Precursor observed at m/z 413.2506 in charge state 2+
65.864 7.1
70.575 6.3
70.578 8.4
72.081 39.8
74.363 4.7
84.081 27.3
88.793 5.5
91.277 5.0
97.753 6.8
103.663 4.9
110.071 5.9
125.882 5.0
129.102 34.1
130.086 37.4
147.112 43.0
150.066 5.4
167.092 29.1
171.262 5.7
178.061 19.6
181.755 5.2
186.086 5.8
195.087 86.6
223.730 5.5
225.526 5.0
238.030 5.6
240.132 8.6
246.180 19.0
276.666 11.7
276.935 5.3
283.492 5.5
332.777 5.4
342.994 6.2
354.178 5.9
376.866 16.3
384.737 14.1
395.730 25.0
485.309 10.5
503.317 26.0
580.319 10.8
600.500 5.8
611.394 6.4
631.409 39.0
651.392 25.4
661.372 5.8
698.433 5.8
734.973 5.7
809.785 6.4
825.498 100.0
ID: GHKGTVVK, 0.98
Calculated mass: 824.4868 Da
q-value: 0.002
From protein: Carboxyl-terminal processing protease (SAMN05444388_101511, A0A1M5GQG6)
Position in protein: 331-338
Taxon: Flavobacterium johnsoniae
Residues whose order the peaks leave open: G4-V6
Ions assigned:
| m/z | ion |
|---|---|
| 195.087 | b2+ |
| 147.112 | y1+ |
| 72.081 | immonium V |
| 631.409 | y6+ |
| 130.086 | y1-NH3+ |
| 129.102 | y1-H2O+ |
| 167.092 | a2+ |
| 84.081 | immonium K-NH3 |
| 503.317 | y5+ |
| 246.180 | y2+ |
| 384.737 | y7++ |
| 580.319 | b6+ |
| 485.309 | y5-H2O+ |
| 110.071 | immonium H |
| 661.372 | b7-H2O+ |

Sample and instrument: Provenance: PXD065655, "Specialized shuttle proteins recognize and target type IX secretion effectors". Species of origin: Flavobacterium johnsoniae. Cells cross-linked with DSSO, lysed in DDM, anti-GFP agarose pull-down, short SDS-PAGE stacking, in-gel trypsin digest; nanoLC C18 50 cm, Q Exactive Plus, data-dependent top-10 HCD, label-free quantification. Sample conditions: strain: CJ1827 (streptomycin-resistant derivative of ATCC 17061); material: cell lysate; medium: Casitone Yeast Extract (CYE); extract: anti-GFP co-immunoprecipitation after DSSO cross-linking. enzyme=trypsin. Mass spectrometer: Q Exactive Plus. Charge deconvolution was applied to those fragments whose charge was readable.